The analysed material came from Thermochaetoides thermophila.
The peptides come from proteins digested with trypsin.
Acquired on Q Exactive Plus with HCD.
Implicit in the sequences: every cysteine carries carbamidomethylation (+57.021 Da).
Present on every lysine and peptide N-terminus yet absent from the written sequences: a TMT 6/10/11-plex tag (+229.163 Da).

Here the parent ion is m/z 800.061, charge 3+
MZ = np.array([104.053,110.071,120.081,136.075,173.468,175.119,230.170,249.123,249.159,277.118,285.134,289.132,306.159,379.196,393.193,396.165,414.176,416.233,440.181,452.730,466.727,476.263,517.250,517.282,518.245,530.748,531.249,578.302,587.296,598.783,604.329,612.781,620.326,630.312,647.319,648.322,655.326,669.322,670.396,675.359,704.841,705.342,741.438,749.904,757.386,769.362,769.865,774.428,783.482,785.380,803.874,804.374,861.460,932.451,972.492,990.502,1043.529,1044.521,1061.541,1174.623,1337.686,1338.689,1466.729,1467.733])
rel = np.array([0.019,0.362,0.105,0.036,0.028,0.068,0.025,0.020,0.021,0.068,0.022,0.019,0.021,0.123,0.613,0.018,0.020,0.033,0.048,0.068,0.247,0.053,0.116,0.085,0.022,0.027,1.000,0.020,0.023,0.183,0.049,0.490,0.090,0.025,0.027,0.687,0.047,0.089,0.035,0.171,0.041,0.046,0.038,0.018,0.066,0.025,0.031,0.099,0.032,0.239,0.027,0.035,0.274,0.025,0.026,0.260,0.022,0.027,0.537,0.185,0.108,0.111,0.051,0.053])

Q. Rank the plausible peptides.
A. GETMHFEYIAESVAQGLMR (confidence 99%)

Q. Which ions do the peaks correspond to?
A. imm(M) (104.053); imm(H) (110.071); imm(F) (120.081); imm(Y) (136.075); y1 (175.119); cleaved tag (230.170); internal-FE-CO (249.123); internal-FE (277.118); internal-HF (285.134); y2-NH3 (289.132); y2 (306.159); b5++ (393.193); internal-HFE-H2O (396.165); internal-HFE (414.176); b2 (416.233); internal-FEY (440.181); b6++ (466.727); y4 (476.263); b3 (517.282); b7++ (531.249); y5-NH3 (587.296); b8++ (612.781); a4 (620.326); b4-H2O (630.312); b4 (648.322); b9++ (669.322); y6 (675.359); b10++ (704.841); b10++ isotope (705.342); a5 (757.386); b11++ (769.362); b11++ isotope (769.865); y7 (774.428); b5 (785.380); b12-H2O++ (803.874); b12-H2O++ isotope (804.374); y8 (861.460); b6 (932.451); y9-H2O (972.492); y9 (990.502); y10-H2O (1043.529); y10-NH3 (1044.521); y10 (1061.541); y11 (1174.623); y12 (1337.686); y12 isotope (1338.689); y13 (1466.729); y13 isotope (1467.733)

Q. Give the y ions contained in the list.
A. y1, y2, y4, y6, y7, y8, y9, y10, y11, y12 and y13.